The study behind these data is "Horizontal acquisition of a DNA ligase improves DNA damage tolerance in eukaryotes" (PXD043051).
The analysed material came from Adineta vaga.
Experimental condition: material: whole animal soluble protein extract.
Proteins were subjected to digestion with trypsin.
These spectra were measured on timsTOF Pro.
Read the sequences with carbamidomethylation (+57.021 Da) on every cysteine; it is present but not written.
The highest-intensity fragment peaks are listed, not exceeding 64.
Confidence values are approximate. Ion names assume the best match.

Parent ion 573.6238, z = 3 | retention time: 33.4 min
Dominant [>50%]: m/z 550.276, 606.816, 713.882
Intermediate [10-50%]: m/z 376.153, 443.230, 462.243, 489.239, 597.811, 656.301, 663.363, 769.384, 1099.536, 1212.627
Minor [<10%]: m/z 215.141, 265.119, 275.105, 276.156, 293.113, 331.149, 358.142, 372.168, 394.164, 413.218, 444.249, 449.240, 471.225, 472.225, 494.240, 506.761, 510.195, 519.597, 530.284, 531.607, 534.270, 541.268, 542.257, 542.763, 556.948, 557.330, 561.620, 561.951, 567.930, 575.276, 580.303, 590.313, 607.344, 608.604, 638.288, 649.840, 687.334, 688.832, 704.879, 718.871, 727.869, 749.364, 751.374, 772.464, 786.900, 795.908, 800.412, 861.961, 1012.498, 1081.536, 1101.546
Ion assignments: 215.141 = internal TI, 265.119 = a2, 275.105 = b2-H2O, 276.156 = y2, 293.113 = b2, 376.153 = b3-H2O, 394.164 = b3, 413.218 = y3, 444.249 = internal LSDK, 449.240 = y7(2+), 489.239 = b4-H2O, 494.240 = internal LNEH, 506.761 = y8(2+), 510.195 = internal NEHE, 541.268 = y9-H2O(2+), 542.257 = y4, 550.276 = y9(2+), 580.303 = b10-H2O(2+), 597.811 = y10-H2O(2+), 606.816 = y10(2+), 638.288 = y5-H2O, 656.301 = y5, 663.363 = y11(2+), 704.879 = y12-H2O(2+), 713.882 = y12(2+), 751.374 = y6-H2O, 769.384 = y6, 786.900 = y13-NH3(2+), 1012.498 = y8, 1081.536 = y9-H2O, 1099.536 = y9, 1212.627 = y10
Top hit: EYTILSDKLNEHEK - secure, 99%
Molecular formula: C75H119N19O27; Share of listed intensity explained: 75%; Cleavages seen: 11 of 13; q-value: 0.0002; Measured neutral mass: 1717.850 Da; Order not fixed by the main ion series: E1-Y2, E13-K14